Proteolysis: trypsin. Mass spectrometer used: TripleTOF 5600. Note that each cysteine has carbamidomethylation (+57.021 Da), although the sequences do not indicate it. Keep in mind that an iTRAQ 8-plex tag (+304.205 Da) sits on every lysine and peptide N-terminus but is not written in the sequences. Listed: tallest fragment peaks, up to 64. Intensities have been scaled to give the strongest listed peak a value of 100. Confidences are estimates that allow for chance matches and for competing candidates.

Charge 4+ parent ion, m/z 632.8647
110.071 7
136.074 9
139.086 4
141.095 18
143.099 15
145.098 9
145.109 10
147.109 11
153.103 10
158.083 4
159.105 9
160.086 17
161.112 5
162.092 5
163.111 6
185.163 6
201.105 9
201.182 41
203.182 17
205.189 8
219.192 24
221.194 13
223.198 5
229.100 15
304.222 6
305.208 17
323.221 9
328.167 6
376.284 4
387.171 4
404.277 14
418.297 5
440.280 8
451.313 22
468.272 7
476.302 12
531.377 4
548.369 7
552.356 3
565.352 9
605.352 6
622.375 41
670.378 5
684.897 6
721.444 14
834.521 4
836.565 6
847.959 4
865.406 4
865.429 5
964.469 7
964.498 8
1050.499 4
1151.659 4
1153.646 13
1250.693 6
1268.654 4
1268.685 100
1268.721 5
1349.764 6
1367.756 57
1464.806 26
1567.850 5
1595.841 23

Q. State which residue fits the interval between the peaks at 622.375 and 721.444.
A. Taking the difference yields 99.069, in agreement with valine (V), residue mass 99.068.

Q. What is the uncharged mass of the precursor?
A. Multiplying (m/z − 1.00728) by 4 gives a neutral mass of 2527.430 Da.

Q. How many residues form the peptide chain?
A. The peptide has 15 residues.

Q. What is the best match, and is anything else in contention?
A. VKDSDDVPMVLVGNK, probability 99%

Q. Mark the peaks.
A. [(1268.685, "b6"), (1367.756, "b7"), (622.375, "y3"), (1464.806, "b8"), (1595.841, "b9"), (451.313, "y1"), (305.208, "intact tag"), (229.100, "int PM"), (404.277, "b1"), (721.444, "y4"), (1153.646, "b5"), (476.302, "b3^2"), (201.105, "int PM-28"), (565.352, "y2"), (605.352, "y3-17"), (328.167, "int VPM"), (1250.693, "b6-18"), (836.565, "b2"), (1567.850, "a9"), (834.521, "y5"), (847.959, "b10^2"), (376.284, "a1")]

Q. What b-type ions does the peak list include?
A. b1, b2, b3, b5, b6, b7, b8, b9 and b10.

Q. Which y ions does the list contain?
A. y1, y2, y3, y4 and y5.

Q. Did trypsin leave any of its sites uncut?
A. 1 found, after K2.